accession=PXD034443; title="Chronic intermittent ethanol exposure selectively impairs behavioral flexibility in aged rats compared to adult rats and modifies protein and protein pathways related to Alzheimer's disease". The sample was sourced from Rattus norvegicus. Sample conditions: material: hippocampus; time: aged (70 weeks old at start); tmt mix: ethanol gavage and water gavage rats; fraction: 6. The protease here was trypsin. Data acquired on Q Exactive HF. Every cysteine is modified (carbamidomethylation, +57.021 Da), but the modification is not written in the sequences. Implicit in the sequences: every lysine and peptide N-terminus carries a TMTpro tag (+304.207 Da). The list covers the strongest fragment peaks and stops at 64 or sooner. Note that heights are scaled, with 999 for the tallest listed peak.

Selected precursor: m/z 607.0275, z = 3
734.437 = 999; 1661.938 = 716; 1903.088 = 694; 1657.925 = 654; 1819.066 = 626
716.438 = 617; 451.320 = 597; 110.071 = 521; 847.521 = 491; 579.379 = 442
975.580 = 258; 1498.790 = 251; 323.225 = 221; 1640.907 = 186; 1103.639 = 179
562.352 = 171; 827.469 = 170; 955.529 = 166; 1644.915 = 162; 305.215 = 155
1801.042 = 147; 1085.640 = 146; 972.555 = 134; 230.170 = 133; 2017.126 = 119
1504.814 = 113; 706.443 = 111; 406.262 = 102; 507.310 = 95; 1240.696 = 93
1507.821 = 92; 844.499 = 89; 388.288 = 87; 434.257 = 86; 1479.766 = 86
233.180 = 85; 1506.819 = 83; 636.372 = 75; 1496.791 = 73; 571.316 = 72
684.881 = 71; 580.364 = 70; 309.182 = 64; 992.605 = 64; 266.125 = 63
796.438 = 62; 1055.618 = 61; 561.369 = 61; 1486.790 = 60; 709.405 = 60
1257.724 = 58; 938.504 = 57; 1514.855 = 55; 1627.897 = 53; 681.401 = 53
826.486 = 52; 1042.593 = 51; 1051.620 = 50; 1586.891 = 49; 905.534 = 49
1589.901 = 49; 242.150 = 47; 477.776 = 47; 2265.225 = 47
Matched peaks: 451.320 [y(1)], 579.379 [y(2)], 716.438 [y(3)], 844.499 [y(4)], 972.555 [y(5)], 1085.640 [y(6)], 406.262 [b(1)], 507.310 [b(2)], 734.437 [b(4)], 847.521 [b(5)], 975.580 [b(6)], 1103.639 [b(7)], 1240.696 [b(8)], 684.881 [b(9)^2], 561.369 [y(2)-H2O], 562.352 [y(2)-NH3], 826.486 [y(4)-H2O], 827.469 [y(4)-NH3], 955.529 [y(5)-NH3], 706.443 [a(4)], 1819.066 [p], 242.150 [internal-IQ], 266.125 [internal-QH], 110.071 [imm H], 305.215 [tag ion]
Rank 1: TTQVIQQHQK (0.99)
Error: -0.1 ppm
Explained intensity: 55%
Protein: N-acetylgalactosamine-6-sulfatase (Galns, Q32KJ6)